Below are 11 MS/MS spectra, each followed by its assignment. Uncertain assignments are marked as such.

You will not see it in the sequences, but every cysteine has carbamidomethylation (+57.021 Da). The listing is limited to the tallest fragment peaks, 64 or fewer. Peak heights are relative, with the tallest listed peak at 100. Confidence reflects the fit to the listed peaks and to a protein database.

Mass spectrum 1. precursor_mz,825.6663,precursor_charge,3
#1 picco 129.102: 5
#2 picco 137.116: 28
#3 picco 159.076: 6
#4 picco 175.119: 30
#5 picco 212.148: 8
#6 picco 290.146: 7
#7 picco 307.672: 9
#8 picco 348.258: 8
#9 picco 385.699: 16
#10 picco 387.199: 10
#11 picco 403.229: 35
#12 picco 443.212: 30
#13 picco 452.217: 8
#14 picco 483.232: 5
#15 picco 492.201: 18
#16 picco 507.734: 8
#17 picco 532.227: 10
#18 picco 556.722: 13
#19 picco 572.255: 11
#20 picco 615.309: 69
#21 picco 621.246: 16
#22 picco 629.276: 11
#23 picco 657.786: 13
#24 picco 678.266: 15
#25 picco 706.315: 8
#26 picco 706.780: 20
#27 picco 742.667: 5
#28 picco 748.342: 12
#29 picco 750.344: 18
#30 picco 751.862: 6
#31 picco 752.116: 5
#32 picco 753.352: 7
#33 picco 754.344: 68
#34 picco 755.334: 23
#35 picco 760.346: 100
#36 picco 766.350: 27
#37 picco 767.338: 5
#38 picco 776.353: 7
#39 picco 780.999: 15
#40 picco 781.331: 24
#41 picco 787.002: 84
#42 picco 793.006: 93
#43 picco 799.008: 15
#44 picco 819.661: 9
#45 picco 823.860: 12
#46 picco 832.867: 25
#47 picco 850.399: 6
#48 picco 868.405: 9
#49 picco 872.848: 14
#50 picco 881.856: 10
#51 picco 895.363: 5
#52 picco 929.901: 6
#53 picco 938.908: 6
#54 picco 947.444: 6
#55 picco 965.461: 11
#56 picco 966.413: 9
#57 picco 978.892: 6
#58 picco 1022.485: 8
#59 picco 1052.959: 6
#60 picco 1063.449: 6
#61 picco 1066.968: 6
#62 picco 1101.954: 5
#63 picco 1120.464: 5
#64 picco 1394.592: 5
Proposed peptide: RTEARSS[Phospho]DEENGPPSS[Phospho]PDLDR
P(correct): 0.50
Other contenders: RTEARS[Phospho]SDEENGPPSS[Phospho]PDLDR (prob. 0.40)
The site of the modification is ambiguous.
Protein: Proline-rich AKT1 substrate 1 (AKT1S1, Q96B36)
Marked peaks, assuming the first: y1 = 175.119, y2 = 290.146, b5^2 = 307.672, b7-98^2 = 385.699, b3 = 387.199, y3 = 403.229, b8-98^2 = 443.212, y9-98^2 = 483.232, b8^2 = 492.201, b9-98^2 = 507.734, y9^2 = 532.227, b9^2 = 556.722, b10-98^2 = 572.255, y5 = 615.309, b10^2 = 621.246, b11-98^2 = 629.276, b12-98^2 = 657.786, b11^2 = 678.266, b13-98^2 = 706.315, b12^2 = 706.780, y14-98^2 = 755.334, precursor-98^3 = 793.006, precursor-18^3 = 819.661, y8-98 = 868.405, b16-98^2 = 881.856, y9-98 = 965.461, y10-98 = 1022.485, y9 = 1063.449, b20-98^2 = 1101.954, y10 = 1120.464

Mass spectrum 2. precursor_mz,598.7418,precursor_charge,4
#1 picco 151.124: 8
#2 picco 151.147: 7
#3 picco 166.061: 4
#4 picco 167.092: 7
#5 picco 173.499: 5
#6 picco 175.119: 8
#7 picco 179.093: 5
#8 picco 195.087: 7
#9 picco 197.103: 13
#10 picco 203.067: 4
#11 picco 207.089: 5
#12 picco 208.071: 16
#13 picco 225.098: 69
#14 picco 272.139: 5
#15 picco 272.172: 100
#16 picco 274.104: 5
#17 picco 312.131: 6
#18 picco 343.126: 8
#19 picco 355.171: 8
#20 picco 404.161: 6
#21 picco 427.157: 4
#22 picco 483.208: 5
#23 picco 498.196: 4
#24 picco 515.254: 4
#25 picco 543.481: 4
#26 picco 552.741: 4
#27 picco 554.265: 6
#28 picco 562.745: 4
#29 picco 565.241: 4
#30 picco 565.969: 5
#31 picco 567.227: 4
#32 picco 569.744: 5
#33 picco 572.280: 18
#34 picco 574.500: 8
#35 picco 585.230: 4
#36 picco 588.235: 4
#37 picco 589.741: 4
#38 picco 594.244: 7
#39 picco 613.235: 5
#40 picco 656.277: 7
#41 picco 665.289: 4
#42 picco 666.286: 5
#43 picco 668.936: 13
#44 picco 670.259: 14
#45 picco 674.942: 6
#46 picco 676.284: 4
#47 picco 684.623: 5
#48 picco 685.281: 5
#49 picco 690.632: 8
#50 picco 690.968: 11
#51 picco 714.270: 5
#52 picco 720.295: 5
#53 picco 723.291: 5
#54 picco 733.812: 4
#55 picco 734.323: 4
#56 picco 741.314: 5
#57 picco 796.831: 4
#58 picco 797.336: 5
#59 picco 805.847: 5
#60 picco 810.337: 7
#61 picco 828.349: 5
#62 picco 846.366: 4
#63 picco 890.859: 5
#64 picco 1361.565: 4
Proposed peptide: SHSDASVGSHSSTESEHGSSS[Phospho]PR
P(correct): 0.85
Other contenders: SHSDASVGSHSSTESEHGSS[Phospho]SPR (prob. 0.10); SHSDASVGSHSSTESEHGS[Phospho]SSPR (prob. 0.05)
The site of the modification is ambiguous.
Formula: C89H139N32O44P | Protein: Dynamin-binding protein (DNMBP, Q6XZF7)
Marked peaks, assuming the first: int(HG-28) = 167.092, y1 = 175.119, int(HG) = 195.087, a2 = 197.103, int(SD) = 203.067, b2-18 = 207.089, b2 = 225.098, y2 = 272.172, int(SDA) = 274.104, b3 = 312.131, y7-98^2 = 355.171, y7^2 = 404.161, b4 = 427.157, b10^2 = 483.208, b5 = 498.196, y5-98 = 515.254, y6-98 = 572.280, b6 = 585.230, precursor-18^4 = 594.244, y5 = 613.235, y13-98^2 = 665.289, b7-18 = 666.286, y6 = 670.259, b14-18^2 = 676.284, b14^2 = 685.281, y13^2 = 714.270, y21^3 = 723.291, y14-98^2 = 733.812, y14-98^2 isotope = 734.323, b8 = 741.314, y16-98^2 = 805.847, b9-18 = 810.337, b9 = 828.349

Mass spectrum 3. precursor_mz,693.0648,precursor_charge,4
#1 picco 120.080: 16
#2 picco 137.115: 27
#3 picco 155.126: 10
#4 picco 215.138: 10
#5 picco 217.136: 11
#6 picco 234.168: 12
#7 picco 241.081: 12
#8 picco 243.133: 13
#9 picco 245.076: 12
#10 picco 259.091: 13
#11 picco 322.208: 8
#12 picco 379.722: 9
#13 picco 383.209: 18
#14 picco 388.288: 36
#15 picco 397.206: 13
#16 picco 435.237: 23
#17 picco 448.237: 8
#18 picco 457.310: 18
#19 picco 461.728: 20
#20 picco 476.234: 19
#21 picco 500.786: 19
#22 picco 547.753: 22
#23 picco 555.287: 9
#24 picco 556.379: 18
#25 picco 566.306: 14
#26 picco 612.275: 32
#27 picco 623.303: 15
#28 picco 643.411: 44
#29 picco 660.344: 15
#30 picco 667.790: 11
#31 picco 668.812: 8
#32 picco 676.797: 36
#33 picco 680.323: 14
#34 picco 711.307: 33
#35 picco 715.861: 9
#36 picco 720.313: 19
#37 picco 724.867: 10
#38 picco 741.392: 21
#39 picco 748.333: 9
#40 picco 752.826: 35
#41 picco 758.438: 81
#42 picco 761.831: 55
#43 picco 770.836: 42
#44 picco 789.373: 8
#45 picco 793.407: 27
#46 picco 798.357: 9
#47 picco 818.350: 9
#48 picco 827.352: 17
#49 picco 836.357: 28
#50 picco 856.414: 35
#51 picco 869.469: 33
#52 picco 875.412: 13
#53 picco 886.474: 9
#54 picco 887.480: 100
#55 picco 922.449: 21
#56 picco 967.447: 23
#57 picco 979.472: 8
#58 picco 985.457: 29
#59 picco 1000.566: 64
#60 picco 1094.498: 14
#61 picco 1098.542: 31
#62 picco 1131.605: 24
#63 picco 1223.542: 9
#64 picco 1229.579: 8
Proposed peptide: SK[Label:13C(6)15N(2)]DHFGLEGDEESTMLEDSVS[Phospho]PK[Label:13C(6)15N(2)]K[Label:13C(6)15N(2)]
P(correct): 0.99
Other contenders: none in contention
Formula: C94[13C]18H178N23[15N]6O47PS | Protein: Talin-1 (TLN1, Q9Y490)
Marked peaks: imm F = 120.080, y1-18 = 137.115, y1 = 155.126, int(LE-28) = 215.138, int(PK[Label:13C(6)15N(2)]) = 234.168, int(EE-18) = 241.081, int(LE) = 243.133, int(DE) = 245.076, int(EE) = 259.091, y6-98^2 = 322.208, y7-98^2 = 379.722, y3 = 388.288, b7^2 = 397.206, a4 = 448.237, y4-98 = 457.310, b8^2 = 461.728, b4 = 476.234, y9-98^2 = 500.786, b10^2 = 547.753, y4 = 555.287, y5-98 = 556.379, y10-98^2 = 566.306, b11^2 = 612.275, b5 = 623.303, y6-98 = 643.411, y12-98^2 = 660.344, b12-18^2 = 667.790, b12^2 = 676.797, b6 = 680.323, b13-18^2 = 711.307, b13^2 = 720.313, y13-98^2 = 724.867, y6 = 741.392, y7-98 = 758.438, b14-18^2 = 761.831, b14^2 = 770.836, b7 = 793.407, b15-18^2 = 827.352, b15^2 = 836.357, y7 = 856.414, y16-98^2 = 875.412, y8-98 = 887.480, b8 = 922.449, y8-18 = 967.447, b9 = 979.472, y8 = 985.457, y9-98 = 1000.566, b10 = 1094.498, y9 = 1098.542, y10-98 = 1131.605, b11 = 1223.542, y10 = 1229.579

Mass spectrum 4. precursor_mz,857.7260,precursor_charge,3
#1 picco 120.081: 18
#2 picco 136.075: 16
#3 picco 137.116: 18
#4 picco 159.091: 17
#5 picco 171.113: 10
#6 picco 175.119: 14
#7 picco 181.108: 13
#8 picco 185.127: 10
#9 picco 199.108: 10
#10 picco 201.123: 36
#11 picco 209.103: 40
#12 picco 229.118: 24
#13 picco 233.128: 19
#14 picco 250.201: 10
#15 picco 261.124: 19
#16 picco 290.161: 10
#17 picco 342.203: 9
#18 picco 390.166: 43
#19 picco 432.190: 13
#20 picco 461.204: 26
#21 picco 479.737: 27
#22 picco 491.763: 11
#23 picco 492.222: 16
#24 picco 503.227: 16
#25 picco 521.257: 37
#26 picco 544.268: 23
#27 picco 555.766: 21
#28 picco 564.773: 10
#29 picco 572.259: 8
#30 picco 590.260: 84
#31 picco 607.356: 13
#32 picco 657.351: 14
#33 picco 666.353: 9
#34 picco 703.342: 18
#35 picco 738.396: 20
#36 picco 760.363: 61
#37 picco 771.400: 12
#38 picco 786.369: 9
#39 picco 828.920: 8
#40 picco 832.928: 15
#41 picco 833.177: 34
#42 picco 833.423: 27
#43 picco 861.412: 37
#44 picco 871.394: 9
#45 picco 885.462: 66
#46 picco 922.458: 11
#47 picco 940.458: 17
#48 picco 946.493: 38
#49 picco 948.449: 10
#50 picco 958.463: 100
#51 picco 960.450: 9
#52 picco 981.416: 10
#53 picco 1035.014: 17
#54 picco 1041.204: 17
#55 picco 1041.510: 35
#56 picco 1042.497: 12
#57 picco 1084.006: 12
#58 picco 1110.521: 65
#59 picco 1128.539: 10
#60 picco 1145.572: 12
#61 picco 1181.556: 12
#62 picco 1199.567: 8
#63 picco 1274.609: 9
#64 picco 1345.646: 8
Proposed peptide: DILK[Label:13C(6)15N(2)]EMFPYEAST[Phospho]PTGISASCR[Label:13C(6)15N(4)]
P(correct): 0.90
Other contenders: DILK[Label:13C(6)15N(2)]EMFPYEAS[Phospho]TPTGISASCR[Label:13C(6)15N(4)] (prob. 0.10)
The site of the modification is ambiguous.
Formula: C95[13C]12H170N21[15N]6O39PS2 | Protein: Lamina-associated polypeptide 2, isoforms beta/gamma (TMPO, P42167)
Marked peaks, assuming the first: imm F = 120.081, imm Y = 136.075, int(GI) = 171.113, y1 = 185.127, int(PT) = 199.108, a2 = 201.123, b2 = 229.118, int(PY-28) = 233.128, int(LK[Label:13C(6)15N(2)]) = 250.201, int(PY) = 261.124, b3 = 342.203, int(PYE) = 390.166, y3 = 432.190, int(PYEA) = 461.204, y9^2 = 479.737, b8^2 = 491.763, y4 = 503.227, y10-98^2 = 521.257, int(K[Label:13C(6)15N(2)]EMF) = 544.268, y5 = 590.260, b5 = 607.356, y6 = 703.342, b6 = 738.396, y7 = 760.363, y8 = 861.412, b7 = 885.462, y9-18 = 940.458, y9 = 958.463, y10-98 = 1041.510, y10-98 isotope = 1042.497, b9 = 1145.572, y12-98 = 1199.567

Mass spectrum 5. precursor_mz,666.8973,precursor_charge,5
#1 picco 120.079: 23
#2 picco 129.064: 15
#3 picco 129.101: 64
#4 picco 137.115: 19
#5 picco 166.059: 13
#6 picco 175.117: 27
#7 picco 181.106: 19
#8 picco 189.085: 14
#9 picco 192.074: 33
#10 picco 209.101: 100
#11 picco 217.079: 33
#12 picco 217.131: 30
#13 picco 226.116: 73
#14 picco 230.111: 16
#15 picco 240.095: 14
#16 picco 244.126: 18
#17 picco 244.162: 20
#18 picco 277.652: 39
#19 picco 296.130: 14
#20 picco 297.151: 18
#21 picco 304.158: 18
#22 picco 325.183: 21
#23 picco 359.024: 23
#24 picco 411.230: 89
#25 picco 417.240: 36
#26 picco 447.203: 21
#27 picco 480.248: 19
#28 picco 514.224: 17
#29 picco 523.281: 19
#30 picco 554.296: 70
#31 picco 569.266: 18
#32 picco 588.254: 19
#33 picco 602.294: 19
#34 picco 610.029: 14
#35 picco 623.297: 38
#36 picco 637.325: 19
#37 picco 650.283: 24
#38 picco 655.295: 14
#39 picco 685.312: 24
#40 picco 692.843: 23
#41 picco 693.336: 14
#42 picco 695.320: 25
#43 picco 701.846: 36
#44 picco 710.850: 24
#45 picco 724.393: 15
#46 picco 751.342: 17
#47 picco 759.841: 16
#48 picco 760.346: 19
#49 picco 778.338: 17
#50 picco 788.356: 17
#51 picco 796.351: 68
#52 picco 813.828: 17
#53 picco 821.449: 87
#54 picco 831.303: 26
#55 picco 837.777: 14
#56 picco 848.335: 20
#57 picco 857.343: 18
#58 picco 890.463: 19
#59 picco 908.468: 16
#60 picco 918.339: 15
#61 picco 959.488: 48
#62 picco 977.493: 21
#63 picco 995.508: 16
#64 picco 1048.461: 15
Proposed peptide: AHSEKDQPPFGDSDDSVEADKSS[Phospho]PGIHLER
P(correct): 0.75
Other contenders: AHSEKDQPPFGDSDDSVEADKS[Phospho]SPGIHLER (prob. 0.25)
The site of the modification is ambiguous.
Protein: Mediator of DNA damage checkpoint protein 1 (MDC1, Q14676)
Marked peaks, assuming the first: imm F = 120.079, y1 = 175.117, a2 = 181.106, int(SE-28) = 189.085, b2 = 209.101, int(SE) = 217.079, int(QP) = 226.116, int(KD) = 244.126, y4^2 = 277.652, b3 = 296.130, y2 = 304.158, y7^2 = 411.230, y3 = 417.240, b8^2 = 447.203, int(PPFGD) = 514.224, y4 = 554.296, b10^2 = 569.266, y10^2 = 602.294, b6-18 = 650.283, y12^2 = 695.320, y13-98^2 = 710.850, y13^2 = 759.841, y13^2 isotope = 760.346, b7-18 = 778.338, b7 = 796.351, b15^2 = 813.828, y7 = 821.449, b16-18^2 = 848.335, b16^2 = 857.343, y20-98^2 = 1048.461

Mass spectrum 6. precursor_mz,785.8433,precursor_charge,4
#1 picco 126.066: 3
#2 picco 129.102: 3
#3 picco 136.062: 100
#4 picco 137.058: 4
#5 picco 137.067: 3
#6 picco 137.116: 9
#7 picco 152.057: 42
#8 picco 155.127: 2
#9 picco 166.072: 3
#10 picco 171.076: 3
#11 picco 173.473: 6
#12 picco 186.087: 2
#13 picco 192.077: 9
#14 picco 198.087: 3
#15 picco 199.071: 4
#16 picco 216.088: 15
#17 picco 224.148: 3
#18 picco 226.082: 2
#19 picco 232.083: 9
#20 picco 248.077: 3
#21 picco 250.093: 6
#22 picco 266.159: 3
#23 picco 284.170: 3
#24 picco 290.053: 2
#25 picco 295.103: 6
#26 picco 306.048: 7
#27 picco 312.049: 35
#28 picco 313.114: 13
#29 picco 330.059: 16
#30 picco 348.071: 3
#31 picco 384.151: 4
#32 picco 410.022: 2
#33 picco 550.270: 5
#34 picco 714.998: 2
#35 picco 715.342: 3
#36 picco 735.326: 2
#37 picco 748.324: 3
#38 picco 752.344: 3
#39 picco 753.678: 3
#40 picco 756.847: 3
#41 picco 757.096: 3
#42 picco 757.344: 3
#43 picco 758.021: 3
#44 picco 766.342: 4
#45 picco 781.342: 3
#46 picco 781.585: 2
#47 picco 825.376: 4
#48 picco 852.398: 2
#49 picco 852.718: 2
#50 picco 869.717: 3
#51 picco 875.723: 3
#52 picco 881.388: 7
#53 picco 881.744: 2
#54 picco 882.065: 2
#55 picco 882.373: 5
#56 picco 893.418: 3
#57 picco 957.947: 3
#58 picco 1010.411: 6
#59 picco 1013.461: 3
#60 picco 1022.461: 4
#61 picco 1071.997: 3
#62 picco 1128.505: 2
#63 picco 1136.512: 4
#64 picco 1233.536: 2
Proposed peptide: QSNAS[Phospho]SDVEVEEK[Label:13C(6)15N(2)]ETSVSK[Label:13C(6)15N(2)]EDTDHEEK[Label:13C(6)15N(2)]
P(correct): 0.50
Other contenders: QSNASS[Phospho]DVEVEEK[Label:13C(6)15N(2)]ETSVSK[Label:13C(6)15N(2)]EDTDHEEK[Label:13C(6)15N(2)] (prob. 0.45)
The site of the modification is ambiguous.
Protein: PC4 and SFRS1-interacting protein (PSIP1, O75475)
Marked peaks, assuming the first: y1-18 = 137.116, y1 = 155.127, b2-18 = 198.087, b2-17 = 199.071, y2-18 = 266.159, y2 = 284.170, b3-17 = 313.114, b4-17 = 384.151, y4 = 550.270, y18^3 = 714.998, y18^3 isotope = 715.342, y6-18 = 748.324, y13-17^2 = 752.344, y19^3 = 758.021, y6 = 766.342, precursor-18^4 = 781.342, precursor-17^4 = 781.585, y14^2 = 825.376, y7 = 881.388, y15^2 = 893.418, y16^2 = 957.947, y8 = 1010.411, y17-18^2 = 1013.461, y17^2 = 1022.461, y18^2 = 1071.997, b11-98 = 1128.505, y19^2 = 1136.512, y10 = 1233.536

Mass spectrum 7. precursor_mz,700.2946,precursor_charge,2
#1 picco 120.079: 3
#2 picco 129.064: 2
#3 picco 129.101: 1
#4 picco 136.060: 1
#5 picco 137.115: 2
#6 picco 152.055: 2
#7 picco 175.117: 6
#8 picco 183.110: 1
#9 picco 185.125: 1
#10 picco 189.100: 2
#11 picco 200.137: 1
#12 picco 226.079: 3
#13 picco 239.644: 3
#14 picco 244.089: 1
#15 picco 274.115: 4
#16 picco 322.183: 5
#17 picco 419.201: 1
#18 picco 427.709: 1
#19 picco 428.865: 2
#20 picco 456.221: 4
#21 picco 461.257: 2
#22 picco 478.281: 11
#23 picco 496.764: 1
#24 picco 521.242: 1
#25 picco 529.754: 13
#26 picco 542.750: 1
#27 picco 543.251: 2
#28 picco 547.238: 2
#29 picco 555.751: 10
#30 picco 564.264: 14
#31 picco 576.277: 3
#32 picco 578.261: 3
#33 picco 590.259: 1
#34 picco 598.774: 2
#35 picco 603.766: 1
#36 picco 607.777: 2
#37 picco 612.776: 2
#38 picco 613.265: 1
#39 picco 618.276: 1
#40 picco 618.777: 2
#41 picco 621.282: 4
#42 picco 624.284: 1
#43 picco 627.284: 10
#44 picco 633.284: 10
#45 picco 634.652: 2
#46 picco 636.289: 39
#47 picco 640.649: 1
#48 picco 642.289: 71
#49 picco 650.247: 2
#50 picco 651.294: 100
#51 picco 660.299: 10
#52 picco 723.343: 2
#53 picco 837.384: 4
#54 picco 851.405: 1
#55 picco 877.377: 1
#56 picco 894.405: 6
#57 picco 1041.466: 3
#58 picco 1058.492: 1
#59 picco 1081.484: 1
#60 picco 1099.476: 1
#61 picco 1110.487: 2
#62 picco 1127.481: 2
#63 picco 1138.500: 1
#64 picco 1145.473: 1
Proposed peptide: SSS[Phospho]FGNFDRFR
P(correct): 0.95
Other contenders: none in contention
Formula: C58H83N18O21P | Protein: SAM domain-containing protein SAMSN-1 (SAMSN1, Q9NSI8)
Marked peaks: imm F = 120.079, y1 = 175.117, b3-98 = 244.089, y2 = 322.183, y6-17^2 = 419.201, y6^2 = 427.709, y7^2 = 456.221, y3-17 = 461.257, y3 = 478.281, y8-17^2 = 521.242, y8^2 = 529.754, y9-98^2 = 564.264, y4-17 = 576.277, y10-98^2 = 607.777, precursor-98^2 = 651.294, y5-17 = 723.343, y6-17 = 837.384, y7-17 = 894.405, y8-17 = 1041.466, y8 = 1058.492, b10-98 = 1127.481

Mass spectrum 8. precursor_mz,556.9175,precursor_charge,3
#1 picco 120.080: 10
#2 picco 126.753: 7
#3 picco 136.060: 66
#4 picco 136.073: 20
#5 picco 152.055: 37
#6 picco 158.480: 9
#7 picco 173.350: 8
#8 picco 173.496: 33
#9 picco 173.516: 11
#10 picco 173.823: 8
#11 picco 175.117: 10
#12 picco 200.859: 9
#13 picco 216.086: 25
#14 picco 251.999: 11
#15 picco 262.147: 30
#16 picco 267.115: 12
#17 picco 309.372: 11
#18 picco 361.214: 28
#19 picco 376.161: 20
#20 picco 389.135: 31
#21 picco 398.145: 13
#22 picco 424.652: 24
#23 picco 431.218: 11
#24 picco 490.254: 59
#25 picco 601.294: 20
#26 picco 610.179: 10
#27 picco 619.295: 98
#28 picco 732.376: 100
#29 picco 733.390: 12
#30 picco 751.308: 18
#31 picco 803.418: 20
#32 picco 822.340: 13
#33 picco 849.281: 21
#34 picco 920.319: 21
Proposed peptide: QFS[Phospho]HTNAALEEVSR
P(correct): 0.70
Other contenders: QFSHT[Phospho]NAALEEVSR (prob. 0.30)
The site of the modification is ambiguous.
Protein: Reticulon-3 (RTN3, O95197)
Marked peaks, assuming the first: imm F = 120.080, y1 = 175.117, y2 = 262.147, y3 = 361.214, b6-18^2 = 389.135, b7-18^2 = 424.652, y4 = 490.254, y5 = 619.295, y6 = 732.376, y6 isotope = 733.390, y7 = 803.418, b7-17 = 849.281, b8-17 = 920.319

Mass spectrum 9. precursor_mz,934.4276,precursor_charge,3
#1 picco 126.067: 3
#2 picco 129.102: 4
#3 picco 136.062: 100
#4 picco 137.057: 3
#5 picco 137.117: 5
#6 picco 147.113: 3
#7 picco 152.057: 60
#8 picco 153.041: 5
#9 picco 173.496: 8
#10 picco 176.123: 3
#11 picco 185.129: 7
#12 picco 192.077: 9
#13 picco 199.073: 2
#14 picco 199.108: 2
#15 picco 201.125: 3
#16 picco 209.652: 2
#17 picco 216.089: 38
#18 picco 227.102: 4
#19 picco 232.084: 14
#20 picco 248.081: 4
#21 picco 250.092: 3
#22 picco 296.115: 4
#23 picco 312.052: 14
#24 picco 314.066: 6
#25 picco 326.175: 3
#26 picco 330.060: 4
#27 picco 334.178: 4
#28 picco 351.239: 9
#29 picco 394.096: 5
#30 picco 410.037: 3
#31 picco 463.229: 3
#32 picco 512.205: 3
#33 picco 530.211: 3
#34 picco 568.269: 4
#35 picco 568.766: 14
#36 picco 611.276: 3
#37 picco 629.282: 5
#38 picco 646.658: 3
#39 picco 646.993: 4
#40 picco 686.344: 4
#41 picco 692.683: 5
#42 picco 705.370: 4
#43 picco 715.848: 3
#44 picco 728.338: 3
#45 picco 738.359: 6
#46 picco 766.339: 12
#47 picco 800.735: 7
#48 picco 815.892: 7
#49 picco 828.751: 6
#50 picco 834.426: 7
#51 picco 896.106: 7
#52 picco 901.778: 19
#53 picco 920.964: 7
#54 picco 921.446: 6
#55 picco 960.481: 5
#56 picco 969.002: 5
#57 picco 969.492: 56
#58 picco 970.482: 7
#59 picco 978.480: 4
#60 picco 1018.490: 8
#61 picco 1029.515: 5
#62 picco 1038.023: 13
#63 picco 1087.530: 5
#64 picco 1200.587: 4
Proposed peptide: no confident match

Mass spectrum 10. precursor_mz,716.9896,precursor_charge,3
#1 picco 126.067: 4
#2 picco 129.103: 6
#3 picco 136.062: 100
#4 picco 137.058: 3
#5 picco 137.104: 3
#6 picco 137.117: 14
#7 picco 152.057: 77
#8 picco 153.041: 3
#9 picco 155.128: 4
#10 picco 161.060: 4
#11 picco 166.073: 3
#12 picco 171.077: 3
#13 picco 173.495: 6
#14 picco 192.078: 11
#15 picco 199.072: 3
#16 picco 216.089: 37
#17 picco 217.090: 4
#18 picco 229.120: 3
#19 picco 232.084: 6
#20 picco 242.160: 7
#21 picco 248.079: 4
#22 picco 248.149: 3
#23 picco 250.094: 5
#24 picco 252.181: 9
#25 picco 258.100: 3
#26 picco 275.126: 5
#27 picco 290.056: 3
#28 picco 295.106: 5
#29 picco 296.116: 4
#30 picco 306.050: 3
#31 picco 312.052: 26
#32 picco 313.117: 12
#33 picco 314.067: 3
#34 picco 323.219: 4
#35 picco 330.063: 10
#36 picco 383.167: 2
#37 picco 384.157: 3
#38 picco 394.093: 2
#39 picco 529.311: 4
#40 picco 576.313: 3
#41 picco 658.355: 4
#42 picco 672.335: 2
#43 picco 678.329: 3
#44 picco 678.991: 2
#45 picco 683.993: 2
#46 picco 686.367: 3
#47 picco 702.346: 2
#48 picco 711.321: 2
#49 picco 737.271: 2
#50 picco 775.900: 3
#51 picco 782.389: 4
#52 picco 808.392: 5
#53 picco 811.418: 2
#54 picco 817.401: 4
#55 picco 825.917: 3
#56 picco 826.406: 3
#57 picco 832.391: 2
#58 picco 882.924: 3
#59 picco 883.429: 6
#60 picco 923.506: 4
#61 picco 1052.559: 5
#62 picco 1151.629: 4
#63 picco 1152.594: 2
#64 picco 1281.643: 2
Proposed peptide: unknown

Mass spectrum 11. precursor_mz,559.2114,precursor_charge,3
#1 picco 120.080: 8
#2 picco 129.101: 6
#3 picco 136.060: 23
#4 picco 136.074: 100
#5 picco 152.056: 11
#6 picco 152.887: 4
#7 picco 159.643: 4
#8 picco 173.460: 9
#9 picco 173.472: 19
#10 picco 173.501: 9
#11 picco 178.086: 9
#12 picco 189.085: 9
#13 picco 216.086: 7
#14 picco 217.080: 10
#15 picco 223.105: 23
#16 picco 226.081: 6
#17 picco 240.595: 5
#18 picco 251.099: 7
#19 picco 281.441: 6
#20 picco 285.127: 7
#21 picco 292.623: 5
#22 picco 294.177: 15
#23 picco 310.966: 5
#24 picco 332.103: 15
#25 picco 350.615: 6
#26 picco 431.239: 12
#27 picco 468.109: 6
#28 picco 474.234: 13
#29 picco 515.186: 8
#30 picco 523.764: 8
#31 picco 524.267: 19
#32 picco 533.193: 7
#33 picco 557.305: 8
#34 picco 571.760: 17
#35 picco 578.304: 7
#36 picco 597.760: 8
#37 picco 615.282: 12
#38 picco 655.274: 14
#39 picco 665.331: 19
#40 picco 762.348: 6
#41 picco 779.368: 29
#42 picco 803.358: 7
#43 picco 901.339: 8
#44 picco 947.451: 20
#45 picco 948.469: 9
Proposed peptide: YSS[Phospho]SGS[Phospho]PANSFHFK
P(correct): 0.35
Other contenders: YSSS[Phospho]GS[Phospho]PANSFHFK (prob. 0.30); YSS[Phospho]S[Phospho]GSPANSFHFK (prob. 0.20); YS[Phospho]SSGS[Phospho]PANSFHFK (prob. 0.05)
The site of the modification is ambiguous.
Protein: Eukaryotic elongation factor 2 kinase (EEF2K, O00418)
Marked peaks, assuming the first: imm F = 120.080, y1-18 = 129.101, imm Y = 136.074, a2 = 223.105, b2 = 251.099, int(FH) = 285.127, y2 = 294.177, y3 = 431.239, y8^2 = 474.234, y4 = 578.304, y5 = 665.331, y6-17 = 762.348, y6 = 779.368, y8 = 947.451, y8 isotope = 948.469

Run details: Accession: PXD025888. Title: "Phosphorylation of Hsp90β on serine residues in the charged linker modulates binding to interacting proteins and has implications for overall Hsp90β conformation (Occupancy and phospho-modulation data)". Derived from Homo sapiens. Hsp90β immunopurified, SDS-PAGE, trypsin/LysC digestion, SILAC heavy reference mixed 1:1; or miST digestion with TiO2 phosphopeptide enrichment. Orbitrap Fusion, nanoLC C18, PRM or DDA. Which instrument? Orbitrap Fusion.